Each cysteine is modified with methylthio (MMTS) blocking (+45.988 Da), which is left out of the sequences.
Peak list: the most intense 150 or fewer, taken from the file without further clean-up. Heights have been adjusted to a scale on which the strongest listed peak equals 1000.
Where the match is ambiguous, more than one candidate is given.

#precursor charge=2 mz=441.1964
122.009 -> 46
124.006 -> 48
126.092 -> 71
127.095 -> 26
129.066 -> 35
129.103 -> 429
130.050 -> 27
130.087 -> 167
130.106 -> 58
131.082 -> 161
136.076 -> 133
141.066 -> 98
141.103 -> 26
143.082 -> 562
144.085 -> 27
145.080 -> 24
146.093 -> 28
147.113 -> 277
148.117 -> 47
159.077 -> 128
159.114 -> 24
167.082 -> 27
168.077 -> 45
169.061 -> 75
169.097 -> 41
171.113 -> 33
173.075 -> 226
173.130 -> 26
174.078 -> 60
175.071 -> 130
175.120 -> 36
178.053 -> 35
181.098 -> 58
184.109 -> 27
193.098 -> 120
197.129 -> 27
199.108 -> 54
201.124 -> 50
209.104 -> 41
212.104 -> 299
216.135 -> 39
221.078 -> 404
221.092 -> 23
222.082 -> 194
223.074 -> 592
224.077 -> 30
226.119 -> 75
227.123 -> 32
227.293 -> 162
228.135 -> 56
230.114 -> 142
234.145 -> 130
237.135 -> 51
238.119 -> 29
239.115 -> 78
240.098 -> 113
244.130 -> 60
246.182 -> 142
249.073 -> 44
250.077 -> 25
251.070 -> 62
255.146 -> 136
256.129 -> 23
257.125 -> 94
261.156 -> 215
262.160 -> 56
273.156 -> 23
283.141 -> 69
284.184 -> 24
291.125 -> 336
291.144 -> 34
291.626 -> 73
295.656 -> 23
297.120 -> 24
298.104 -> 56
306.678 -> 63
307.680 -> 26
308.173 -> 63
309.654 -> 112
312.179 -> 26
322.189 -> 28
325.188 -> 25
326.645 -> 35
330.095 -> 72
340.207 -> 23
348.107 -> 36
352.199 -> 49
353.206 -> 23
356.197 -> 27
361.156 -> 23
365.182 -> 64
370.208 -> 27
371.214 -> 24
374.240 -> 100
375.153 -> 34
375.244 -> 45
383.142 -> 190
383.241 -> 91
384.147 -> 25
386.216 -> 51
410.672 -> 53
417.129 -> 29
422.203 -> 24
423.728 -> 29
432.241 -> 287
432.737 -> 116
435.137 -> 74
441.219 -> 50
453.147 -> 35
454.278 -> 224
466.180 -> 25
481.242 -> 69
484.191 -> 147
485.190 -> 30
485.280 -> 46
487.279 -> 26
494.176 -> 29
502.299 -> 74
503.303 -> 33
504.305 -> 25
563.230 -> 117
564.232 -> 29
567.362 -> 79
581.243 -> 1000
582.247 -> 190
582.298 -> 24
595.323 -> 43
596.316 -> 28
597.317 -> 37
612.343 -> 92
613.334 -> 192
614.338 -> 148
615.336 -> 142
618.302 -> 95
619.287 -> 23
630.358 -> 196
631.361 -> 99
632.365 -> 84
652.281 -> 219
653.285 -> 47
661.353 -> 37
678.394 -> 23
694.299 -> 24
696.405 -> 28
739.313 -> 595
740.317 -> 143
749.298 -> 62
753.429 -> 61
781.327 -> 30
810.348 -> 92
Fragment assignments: y1-H2O (129.103), y1-NH3 (130.087), y1-H2O M+1 (130.106), b2 (143.082), b2 M+1 (144.085), y1 (147.113), y1 M+1 (148.117), b3-H2O (212.104), y2-H2O (216.135), b3 (230.114), y2 (234.145), int SAP-H2O (238.119), int SAP (256.129), b4-H2O (283.141), y5++ (291.125), y5++ M+1 (291.626), y6++ (326.645), int PTC-H2O (330.095), int PTC (348.107), y7-H2O++ (361.156), y3 (383.142), y3 M+1 (384.147), int PTCS (435.137), y4-H2O (466.180), b6-H2O (481.242), y4 (484.191), y4 M+1 (485.190), y5-H2O (563.230), y5-H2O M+1 (564.232), y5 (581.243), y5 M+1 (582.247), y6 (652.281), y6 M+1 (653.285), y7 (739.313), y7 M+1 (740.317), y8 (810.348)
Possible sequences:
  AASAPTCSK, probability 99%
Chemical formula: C34H60N10O13S2
Monoisotopic mass: 880.3783 Da
Explained intensity: 41%
Bond coverage: 8 of 8
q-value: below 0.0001

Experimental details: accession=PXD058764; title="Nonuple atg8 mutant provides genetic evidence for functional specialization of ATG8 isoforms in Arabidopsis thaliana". This one is from Arabidopsis thaliana. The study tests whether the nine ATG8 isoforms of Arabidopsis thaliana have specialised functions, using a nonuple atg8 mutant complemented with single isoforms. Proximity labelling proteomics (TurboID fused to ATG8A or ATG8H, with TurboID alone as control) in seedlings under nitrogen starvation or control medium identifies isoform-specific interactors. Experimental condition: strain: Col-0; material: seedlings, 7-day-old; extract: streptavidin pull-down of biotinylated proteins, on-bead trypsin digest. enzyme=trypsin. Instrument = Orbitrap Exploris 480; fragmentation = HCD.